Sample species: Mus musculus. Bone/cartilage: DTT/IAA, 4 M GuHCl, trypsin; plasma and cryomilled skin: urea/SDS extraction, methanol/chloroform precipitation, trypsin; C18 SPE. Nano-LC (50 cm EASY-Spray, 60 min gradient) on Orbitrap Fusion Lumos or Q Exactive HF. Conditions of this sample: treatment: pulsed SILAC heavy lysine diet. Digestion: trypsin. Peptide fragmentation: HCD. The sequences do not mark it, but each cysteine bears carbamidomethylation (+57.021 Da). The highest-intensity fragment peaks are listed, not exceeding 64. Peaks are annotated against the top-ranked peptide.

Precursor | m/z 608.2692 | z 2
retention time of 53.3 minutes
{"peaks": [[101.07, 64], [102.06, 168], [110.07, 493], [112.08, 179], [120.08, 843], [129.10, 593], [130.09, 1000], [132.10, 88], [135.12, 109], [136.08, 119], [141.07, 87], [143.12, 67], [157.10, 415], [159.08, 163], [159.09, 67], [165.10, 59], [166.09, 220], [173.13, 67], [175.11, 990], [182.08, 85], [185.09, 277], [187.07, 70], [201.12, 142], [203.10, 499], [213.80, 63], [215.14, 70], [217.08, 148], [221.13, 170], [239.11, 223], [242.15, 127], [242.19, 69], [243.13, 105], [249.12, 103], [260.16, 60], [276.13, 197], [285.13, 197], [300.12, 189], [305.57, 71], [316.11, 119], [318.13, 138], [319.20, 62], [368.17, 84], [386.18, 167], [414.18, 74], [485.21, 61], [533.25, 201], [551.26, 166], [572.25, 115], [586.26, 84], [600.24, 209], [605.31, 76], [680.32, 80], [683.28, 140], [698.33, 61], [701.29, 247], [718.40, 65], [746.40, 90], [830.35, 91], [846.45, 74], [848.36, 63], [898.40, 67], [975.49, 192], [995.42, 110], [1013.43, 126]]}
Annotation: immonium E = 102.06 | immonium H = 110.07 | immonium F = 120.08 | y(1)+ = 166.09 | a(2)+ = 175.11 | b(2)-H2O+ = 185.09 | b(2)+ = 203.10 | b(3)-H2O+ = 300.12 | DAE internal = 316.11 | b(3)+ = 318.13 | FHT-H2O internal = 368.17 | FHT internal = 386.18 | EFH internal = 414.18 | AEFH internal = 485.21 | y(4)-H2O+ = 533.25 | y(4)+ = 551.26 | y(5)-H2O+ = 680.32 | y(5)+ = 698.33 | y(7)+ = 898.40 | y(8)-H2O+ = 995.42 | y(8)+ = 1013.43
Plausible peptides:
* TTDAEFHTFF: confident
Mods: none; Molecular formula: C57H74N12O18; Calculated monoisotopic mass: 1214.5244 Da; Mass error: -0.5 ppm; Share of listed intensity explained: 44%; Backbone bonds with an ion: 5 of 9; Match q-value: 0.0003; From protein: Prothrombin (F2, P19221); Neutral mass: 1214.524 Da